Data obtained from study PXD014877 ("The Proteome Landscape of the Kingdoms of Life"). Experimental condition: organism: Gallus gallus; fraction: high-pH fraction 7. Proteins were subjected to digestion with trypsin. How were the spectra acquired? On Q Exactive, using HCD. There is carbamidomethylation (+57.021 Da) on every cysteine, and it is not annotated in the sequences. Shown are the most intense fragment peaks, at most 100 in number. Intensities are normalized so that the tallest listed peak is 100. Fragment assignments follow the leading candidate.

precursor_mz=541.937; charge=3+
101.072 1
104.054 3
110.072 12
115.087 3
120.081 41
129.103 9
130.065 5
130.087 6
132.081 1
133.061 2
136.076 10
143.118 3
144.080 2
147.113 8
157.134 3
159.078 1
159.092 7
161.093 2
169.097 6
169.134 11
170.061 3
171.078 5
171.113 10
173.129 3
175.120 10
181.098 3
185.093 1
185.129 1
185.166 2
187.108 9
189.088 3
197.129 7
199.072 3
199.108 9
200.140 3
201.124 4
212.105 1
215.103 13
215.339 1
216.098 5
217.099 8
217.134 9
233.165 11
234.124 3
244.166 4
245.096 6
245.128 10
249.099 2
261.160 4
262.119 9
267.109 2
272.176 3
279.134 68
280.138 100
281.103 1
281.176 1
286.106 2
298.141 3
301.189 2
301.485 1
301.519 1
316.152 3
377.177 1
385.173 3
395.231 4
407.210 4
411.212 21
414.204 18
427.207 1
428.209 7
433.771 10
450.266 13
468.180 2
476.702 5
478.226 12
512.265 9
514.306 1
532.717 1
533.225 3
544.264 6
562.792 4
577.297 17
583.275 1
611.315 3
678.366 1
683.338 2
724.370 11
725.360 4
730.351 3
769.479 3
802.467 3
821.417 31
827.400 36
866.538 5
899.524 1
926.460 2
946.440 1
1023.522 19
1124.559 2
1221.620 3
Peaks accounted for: 175.120 [y1]; 407.210 [y3]; 544.264 [y4]; 730.351 [y5]; 827.400 [y6]; 414.204 [y6 2+]; 926.460 [y7]; 1023.522 [y8]; 512.265 [y8 2+]; 1124.559 [y9]; 562.792 [y9 2+]; 1221.620 [y10]; 611.315 [y10 2+]; 215.103 [b2]; 316.152 [b3]; 298.141 [b3-H2O]; 385.173 [b4-H2O]; 583.275 [b6-H2O]; 187.108 [a2]; 395.231 [internal PTPV]; 678.366 [internal PTPVPW]; 104.054 [imm(M)]; 110.072 [imm(H)]; 159.092 [imm(W)]
Peptide call: VDTSPTPVPWHTMR, very strong
Chemical formula: C72H110N20O21S; Calculated monoisotopic mass: 1622.7875 Da; Source protein: NADH dehydrogenase [ubiquinone] 1 beta subcomplex subunit 8, mitochondrial (NDUFB8, Q5ZJW2); Protein's organism: Gallus gallus; Measured neutral mass: 1622.789 Da